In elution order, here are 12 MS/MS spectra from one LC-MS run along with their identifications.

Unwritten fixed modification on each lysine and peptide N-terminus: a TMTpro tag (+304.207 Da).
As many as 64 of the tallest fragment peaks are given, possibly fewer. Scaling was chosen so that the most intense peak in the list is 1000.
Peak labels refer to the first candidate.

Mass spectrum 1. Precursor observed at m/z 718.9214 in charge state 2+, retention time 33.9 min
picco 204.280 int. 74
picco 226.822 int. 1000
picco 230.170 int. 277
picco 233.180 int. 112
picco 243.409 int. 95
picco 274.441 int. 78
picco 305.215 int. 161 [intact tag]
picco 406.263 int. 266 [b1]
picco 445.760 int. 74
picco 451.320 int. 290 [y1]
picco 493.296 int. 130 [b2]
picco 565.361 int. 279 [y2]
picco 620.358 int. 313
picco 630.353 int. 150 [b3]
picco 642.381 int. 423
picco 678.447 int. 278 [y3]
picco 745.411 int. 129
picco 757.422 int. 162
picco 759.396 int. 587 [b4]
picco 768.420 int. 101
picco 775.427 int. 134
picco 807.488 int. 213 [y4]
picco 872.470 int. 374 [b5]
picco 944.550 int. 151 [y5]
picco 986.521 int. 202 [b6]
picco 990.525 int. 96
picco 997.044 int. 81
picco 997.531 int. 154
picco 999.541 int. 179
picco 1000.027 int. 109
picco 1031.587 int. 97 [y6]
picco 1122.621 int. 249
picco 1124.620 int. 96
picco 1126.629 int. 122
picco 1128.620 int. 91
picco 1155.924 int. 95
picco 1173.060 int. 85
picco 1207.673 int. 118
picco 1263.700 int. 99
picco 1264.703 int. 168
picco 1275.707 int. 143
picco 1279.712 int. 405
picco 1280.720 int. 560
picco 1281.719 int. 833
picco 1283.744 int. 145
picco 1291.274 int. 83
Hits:
#1 TSHEINK 99%

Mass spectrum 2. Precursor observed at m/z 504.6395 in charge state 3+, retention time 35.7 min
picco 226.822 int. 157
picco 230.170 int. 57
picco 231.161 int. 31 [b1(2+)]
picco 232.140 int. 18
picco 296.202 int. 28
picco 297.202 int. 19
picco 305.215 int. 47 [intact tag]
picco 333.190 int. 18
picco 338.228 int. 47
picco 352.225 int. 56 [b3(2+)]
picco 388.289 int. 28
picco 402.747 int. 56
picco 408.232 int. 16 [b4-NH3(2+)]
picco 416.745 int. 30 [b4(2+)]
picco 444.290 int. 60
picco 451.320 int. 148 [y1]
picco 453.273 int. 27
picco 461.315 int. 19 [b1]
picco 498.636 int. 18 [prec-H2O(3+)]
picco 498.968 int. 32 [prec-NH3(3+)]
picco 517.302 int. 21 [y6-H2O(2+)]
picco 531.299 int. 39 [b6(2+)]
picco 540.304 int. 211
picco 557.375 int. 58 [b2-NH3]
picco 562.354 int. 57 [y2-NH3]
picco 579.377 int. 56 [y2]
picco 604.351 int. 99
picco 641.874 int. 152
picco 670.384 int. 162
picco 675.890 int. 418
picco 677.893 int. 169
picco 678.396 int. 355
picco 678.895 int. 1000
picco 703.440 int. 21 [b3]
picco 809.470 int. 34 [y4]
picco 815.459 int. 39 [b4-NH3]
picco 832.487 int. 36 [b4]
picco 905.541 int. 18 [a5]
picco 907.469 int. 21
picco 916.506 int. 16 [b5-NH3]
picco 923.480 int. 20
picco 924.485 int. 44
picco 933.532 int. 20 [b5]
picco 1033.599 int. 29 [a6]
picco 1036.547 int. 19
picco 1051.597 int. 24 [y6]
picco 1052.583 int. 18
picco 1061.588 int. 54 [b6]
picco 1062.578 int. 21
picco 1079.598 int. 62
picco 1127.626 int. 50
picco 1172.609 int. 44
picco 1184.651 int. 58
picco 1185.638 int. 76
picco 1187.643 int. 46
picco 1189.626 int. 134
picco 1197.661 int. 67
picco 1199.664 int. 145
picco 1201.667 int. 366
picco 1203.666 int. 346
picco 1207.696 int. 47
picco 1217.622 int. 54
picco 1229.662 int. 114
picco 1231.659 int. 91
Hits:
#1 RIEETQK 90%

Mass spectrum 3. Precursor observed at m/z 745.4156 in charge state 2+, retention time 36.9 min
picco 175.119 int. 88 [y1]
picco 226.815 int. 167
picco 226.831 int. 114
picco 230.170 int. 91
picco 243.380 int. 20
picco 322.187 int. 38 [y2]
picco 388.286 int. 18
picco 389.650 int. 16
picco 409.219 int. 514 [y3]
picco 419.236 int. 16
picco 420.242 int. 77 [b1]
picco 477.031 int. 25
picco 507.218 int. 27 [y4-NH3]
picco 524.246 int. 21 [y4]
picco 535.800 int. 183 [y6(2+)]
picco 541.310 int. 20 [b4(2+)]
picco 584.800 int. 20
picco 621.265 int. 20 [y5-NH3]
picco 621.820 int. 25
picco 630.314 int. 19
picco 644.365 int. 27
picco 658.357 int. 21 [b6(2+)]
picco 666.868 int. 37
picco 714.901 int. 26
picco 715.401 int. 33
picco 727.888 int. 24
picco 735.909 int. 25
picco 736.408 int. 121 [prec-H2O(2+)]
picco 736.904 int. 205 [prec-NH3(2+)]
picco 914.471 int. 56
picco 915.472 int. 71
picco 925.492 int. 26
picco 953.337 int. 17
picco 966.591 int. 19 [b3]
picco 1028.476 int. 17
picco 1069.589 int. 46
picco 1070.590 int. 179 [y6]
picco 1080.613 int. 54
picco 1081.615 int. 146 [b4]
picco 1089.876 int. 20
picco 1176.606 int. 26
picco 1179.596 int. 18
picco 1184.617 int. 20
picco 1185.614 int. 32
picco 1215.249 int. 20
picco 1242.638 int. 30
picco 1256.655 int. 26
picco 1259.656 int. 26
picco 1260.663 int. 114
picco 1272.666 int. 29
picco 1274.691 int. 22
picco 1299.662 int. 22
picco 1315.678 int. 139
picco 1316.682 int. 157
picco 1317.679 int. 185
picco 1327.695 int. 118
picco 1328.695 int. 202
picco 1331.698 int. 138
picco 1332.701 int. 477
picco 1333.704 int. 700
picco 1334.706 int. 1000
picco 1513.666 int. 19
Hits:
#1 DKNDSFR 95%

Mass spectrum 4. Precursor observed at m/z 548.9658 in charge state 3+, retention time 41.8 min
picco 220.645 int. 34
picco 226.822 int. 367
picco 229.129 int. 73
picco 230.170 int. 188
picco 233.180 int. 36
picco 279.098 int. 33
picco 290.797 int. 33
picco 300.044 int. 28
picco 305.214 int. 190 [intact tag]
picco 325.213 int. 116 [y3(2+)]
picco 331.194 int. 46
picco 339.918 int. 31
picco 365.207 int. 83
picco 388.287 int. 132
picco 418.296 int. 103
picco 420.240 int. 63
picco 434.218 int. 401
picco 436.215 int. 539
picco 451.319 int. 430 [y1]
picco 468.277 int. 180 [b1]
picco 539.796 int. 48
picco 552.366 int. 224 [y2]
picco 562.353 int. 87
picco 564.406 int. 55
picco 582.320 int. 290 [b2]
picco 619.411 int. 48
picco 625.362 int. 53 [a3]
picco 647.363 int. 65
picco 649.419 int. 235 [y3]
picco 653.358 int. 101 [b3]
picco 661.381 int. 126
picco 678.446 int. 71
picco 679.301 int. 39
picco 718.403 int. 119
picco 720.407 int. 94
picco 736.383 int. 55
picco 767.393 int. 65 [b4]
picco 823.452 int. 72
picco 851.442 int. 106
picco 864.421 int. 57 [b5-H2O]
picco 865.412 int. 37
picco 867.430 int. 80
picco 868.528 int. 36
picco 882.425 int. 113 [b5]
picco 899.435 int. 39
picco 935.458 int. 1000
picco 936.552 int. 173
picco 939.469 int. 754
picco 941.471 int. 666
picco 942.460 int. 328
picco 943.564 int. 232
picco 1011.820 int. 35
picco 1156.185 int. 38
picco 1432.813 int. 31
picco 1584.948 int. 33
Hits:
#1 YNANDNPTK 99%

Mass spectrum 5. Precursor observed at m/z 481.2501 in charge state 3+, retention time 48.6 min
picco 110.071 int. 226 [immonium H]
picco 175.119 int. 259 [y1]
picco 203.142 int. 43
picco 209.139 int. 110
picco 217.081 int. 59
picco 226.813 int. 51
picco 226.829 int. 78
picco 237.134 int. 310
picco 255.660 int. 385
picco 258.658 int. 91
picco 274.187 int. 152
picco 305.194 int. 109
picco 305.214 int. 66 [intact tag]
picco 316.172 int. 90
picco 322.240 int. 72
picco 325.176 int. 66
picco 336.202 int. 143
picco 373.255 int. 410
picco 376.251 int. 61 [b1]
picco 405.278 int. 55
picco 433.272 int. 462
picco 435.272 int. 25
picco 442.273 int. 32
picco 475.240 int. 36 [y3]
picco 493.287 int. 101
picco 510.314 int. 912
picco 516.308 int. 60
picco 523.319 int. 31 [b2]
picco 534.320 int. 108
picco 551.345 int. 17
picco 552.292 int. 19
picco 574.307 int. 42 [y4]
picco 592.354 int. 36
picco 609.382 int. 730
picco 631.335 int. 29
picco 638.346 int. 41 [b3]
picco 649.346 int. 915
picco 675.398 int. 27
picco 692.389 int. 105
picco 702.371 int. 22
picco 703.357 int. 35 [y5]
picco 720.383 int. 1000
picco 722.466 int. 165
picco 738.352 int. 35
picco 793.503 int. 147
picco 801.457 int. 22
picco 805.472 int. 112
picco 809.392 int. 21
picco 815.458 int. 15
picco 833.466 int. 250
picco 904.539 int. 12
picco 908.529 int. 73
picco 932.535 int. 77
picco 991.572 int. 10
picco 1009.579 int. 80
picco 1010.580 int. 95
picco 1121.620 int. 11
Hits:
#1 AFDTEVYHR 90%
Probably mixed in: QTDAIVHVVR (3+), giving 274.187 y2, 373.255 y3, 510.314 y4, 534.320 b2, 609.382 y5, 649.346 b3, 720.383 b4, 722.466 y6, 793.503 y7, 833.466 b5, 908.529 y8, 932.535 b6, 1009.579 y9

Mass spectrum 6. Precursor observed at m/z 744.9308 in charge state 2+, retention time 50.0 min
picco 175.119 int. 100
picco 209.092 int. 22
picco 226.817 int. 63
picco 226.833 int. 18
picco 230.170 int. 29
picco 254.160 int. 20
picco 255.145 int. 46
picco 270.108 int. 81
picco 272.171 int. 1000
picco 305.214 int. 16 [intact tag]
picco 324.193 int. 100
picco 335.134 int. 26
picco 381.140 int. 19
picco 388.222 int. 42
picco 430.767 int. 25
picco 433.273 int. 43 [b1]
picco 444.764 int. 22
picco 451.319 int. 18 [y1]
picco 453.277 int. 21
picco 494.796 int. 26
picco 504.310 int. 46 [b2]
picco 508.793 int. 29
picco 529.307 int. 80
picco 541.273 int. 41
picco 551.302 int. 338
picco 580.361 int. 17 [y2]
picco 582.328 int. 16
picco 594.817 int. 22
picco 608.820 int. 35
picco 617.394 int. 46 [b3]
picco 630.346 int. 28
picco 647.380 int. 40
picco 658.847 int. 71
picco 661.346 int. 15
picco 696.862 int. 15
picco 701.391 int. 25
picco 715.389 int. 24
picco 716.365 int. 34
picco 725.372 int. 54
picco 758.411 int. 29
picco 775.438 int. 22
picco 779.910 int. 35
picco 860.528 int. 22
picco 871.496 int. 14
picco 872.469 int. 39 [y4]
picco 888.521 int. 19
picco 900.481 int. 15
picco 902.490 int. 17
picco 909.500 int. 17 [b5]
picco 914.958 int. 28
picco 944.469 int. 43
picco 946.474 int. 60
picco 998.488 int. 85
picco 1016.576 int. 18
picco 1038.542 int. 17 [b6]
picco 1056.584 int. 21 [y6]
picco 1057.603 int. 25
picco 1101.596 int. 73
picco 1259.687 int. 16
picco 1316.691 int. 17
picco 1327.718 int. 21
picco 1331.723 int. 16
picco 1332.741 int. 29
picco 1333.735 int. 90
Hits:
#1 QAIYEEK 90%

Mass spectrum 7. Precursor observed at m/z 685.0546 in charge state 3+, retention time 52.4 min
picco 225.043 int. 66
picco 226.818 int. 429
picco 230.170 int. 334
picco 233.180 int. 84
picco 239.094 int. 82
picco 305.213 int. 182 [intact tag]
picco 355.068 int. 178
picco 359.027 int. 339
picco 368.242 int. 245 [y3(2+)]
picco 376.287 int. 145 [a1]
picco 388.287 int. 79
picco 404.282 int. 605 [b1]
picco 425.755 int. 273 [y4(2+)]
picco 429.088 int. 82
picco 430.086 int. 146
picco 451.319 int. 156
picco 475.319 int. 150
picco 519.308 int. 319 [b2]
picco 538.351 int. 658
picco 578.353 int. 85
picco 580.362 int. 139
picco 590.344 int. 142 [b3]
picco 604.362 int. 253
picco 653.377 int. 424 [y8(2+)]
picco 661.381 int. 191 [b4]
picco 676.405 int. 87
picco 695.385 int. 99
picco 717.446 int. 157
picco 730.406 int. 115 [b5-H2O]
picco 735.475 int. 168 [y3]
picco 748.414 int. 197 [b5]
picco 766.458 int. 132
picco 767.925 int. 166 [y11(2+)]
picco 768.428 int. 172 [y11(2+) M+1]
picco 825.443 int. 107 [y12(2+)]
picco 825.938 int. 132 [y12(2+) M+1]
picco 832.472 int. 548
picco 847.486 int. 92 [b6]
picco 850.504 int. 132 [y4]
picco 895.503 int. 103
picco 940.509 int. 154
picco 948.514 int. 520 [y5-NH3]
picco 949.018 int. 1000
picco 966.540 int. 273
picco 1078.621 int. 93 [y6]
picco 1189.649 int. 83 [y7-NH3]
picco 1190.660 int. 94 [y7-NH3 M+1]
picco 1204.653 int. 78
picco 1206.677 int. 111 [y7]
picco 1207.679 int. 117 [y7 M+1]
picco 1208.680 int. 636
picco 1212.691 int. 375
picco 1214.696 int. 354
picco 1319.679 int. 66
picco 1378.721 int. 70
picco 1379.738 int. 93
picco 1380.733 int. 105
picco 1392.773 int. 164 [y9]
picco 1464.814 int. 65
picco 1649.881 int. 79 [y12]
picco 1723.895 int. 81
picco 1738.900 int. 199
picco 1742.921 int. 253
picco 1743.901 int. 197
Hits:
#1 VDAASVQLDDKQR 99%

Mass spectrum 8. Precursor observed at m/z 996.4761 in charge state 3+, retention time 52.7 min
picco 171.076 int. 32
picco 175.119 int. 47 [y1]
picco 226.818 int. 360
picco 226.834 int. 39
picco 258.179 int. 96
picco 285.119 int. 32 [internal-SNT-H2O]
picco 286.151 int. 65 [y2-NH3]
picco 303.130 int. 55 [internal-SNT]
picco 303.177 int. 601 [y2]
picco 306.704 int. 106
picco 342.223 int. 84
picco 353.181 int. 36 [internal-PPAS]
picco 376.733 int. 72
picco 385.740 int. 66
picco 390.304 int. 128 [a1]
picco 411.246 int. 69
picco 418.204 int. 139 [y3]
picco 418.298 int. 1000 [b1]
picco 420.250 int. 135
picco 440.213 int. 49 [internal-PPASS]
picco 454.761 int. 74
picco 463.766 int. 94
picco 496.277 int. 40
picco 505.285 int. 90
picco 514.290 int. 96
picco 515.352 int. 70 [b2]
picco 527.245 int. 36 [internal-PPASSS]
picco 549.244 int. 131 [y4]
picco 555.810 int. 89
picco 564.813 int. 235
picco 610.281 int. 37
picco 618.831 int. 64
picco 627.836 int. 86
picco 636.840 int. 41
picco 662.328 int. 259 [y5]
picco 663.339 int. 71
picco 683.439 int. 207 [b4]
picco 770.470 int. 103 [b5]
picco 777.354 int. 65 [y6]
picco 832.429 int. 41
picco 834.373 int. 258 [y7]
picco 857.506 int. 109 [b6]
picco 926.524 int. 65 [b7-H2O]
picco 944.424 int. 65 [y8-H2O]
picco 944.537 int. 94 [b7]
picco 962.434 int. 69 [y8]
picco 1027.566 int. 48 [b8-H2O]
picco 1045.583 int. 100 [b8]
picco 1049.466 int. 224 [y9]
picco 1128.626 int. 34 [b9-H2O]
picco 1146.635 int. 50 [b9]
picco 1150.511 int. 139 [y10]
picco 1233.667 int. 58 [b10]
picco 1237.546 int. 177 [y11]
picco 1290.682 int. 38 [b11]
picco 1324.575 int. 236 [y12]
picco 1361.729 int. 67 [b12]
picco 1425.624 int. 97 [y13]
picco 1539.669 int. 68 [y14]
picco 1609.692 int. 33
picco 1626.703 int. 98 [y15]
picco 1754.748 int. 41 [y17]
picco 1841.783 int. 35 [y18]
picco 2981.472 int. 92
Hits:
#1 LPPASSSTTSGASNTSSTSQGDIMDQR 99%

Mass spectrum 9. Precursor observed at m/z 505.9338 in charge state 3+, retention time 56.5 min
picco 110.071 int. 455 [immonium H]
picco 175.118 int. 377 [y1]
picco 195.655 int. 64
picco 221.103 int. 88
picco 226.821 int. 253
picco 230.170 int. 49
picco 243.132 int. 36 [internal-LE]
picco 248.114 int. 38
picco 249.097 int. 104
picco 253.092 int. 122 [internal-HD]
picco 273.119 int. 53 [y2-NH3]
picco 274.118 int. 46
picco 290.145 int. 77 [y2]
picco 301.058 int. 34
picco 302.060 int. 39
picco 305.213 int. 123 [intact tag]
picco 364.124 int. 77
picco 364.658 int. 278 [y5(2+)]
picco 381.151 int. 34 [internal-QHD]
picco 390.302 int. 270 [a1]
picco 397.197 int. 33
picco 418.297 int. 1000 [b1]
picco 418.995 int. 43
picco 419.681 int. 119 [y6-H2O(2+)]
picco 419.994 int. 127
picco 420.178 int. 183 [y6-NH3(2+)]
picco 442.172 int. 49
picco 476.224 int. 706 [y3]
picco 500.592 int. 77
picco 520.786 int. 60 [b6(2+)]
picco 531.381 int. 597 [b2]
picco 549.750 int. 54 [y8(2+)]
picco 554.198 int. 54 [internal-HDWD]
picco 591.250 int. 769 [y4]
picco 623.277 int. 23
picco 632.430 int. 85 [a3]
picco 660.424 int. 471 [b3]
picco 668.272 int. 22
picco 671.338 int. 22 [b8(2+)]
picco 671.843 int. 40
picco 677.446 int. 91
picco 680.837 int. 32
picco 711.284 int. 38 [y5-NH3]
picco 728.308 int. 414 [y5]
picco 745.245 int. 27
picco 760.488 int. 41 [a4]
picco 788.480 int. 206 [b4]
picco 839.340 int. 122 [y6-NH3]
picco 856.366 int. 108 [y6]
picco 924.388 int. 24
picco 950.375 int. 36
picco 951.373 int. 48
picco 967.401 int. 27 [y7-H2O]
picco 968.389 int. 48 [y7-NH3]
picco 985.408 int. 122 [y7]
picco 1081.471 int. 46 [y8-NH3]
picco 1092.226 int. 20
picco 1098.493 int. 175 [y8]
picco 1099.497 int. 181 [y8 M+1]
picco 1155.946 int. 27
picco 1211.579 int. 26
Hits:
#1 ILEQHDWDR 99%

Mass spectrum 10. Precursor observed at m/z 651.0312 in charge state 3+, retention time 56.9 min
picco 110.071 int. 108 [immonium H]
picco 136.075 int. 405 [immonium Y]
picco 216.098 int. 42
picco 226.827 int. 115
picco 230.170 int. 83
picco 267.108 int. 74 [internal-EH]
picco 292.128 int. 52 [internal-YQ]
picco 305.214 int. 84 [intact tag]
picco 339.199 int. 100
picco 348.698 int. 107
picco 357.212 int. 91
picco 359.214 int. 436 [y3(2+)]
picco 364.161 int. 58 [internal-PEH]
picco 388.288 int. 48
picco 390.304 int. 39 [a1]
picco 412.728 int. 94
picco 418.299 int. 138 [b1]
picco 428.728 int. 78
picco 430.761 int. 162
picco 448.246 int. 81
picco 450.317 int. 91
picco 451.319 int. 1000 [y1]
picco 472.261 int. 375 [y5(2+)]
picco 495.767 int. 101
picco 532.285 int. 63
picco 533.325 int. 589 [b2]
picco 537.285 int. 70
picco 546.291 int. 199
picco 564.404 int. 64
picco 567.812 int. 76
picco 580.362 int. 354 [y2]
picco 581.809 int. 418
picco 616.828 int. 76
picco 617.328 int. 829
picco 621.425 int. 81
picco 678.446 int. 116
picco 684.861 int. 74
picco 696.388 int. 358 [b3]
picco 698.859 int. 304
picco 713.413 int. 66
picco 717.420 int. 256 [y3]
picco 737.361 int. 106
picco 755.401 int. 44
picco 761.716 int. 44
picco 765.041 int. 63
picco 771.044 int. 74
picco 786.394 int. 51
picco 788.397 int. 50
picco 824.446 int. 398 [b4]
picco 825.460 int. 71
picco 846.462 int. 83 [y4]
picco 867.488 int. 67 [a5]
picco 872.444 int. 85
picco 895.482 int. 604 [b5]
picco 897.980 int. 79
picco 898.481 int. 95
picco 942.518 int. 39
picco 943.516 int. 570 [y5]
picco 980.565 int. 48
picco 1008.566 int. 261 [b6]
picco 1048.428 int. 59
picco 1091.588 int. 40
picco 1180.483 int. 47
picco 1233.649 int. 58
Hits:
#1 IDYQALPEHEK 99%

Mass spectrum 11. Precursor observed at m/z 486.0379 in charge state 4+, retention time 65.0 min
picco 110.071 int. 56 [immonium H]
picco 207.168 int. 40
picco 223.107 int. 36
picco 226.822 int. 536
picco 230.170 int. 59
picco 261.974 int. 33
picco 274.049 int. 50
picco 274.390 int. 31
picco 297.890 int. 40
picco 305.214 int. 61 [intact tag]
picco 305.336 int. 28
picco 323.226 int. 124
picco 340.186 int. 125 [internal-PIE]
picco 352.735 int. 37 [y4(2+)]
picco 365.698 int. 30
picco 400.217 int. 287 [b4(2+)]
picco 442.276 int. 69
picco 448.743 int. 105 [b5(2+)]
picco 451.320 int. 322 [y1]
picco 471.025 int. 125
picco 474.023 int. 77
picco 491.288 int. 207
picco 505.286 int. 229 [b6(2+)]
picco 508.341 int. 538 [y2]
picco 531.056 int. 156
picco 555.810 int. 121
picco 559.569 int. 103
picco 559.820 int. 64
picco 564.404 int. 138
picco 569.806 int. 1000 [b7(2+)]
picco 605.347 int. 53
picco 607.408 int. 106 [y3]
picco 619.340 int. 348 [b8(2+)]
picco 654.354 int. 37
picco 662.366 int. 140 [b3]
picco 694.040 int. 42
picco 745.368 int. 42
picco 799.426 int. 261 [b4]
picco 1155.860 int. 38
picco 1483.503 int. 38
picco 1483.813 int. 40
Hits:
#1 DLEHPIEVPVGK 99%

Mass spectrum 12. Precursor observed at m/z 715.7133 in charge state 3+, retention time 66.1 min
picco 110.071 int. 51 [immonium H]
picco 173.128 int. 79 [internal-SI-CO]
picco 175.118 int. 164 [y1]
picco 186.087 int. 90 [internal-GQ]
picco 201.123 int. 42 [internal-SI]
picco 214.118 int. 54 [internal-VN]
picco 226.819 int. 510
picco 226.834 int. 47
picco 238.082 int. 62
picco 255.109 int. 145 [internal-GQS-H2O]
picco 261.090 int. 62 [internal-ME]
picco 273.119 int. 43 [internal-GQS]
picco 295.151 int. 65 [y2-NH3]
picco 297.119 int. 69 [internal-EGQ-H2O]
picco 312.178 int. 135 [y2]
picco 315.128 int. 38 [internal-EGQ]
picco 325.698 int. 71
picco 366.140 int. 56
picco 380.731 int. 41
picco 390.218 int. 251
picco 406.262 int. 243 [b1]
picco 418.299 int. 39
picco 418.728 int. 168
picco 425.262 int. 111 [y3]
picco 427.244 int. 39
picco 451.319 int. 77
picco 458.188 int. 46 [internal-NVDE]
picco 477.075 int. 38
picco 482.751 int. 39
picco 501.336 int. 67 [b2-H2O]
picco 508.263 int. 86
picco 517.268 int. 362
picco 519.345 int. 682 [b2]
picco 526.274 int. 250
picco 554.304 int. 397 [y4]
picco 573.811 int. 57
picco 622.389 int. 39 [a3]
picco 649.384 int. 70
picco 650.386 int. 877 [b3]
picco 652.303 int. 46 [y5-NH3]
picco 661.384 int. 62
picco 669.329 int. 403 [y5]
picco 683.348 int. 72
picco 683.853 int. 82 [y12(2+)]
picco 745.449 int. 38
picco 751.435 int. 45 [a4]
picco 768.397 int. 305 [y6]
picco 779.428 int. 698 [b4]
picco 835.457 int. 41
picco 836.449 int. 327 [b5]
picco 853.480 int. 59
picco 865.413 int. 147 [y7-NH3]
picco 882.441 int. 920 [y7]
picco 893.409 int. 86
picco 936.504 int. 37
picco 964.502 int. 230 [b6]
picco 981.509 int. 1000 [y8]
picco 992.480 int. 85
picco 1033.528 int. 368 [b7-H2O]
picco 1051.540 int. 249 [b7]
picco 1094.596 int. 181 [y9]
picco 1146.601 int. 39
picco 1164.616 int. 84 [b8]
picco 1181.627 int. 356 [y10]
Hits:
#1 TIMEGQSIVNVDEIHR 99%

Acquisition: Digestion was done with trypsin. Acquisition instrument: Orbitrap Fusion Lumos.